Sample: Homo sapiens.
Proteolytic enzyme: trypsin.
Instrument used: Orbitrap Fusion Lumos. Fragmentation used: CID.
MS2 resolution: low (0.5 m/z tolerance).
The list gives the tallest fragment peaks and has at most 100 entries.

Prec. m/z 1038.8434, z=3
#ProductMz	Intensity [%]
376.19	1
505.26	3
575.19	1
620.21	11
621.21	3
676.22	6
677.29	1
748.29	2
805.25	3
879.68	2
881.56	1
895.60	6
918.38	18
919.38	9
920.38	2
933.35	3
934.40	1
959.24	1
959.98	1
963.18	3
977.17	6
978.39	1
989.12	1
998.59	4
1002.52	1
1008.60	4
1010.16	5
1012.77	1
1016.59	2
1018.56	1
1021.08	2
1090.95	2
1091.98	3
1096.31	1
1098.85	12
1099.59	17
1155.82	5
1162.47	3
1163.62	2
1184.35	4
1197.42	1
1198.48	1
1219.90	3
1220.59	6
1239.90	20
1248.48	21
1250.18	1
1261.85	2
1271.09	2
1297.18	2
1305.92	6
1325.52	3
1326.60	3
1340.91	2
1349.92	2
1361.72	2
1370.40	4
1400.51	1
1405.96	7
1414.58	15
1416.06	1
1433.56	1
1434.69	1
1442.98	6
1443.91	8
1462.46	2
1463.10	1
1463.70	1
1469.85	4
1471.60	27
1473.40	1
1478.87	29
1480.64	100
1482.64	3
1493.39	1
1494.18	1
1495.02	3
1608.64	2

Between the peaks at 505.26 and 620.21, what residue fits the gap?
The gap equals 114.95 and corresponds to aspartate (D), which has a residue mass of 115.03.

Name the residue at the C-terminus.
That is arginine (R).

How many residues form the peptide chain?
Length: 21 residues.

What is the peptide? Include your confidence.
  [TMTpro]-AEDQGQYTC[Carbamidomethyl]K[TMTpro]YEDLETSAELR - very strong, 99%

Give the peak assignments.
b2 505.26
b3 620.21
b3 iso1 621.21
y6 676.22
y6 iso1 677.29
y12²⁺ 879.68
b10²⁺ 895.60
y8 918.38
y8 iso1 919.38
b6 933.35
b6 iso1 934.40
b11²⁺ 977.17
y14²⁺ 1010.16
b13²⁺ 1098.85
y10 1162.47
y10 iso1 1163.62
y17²⁺ 1184.35
b15²⁺ 1219.90
y18-NH3²⁺ 1239.90
y18²⁺ 1248.48
y11 1325.52
y11 iso1 1326.60
y20²⁺ 1370.40
b19²⁺ 1414.58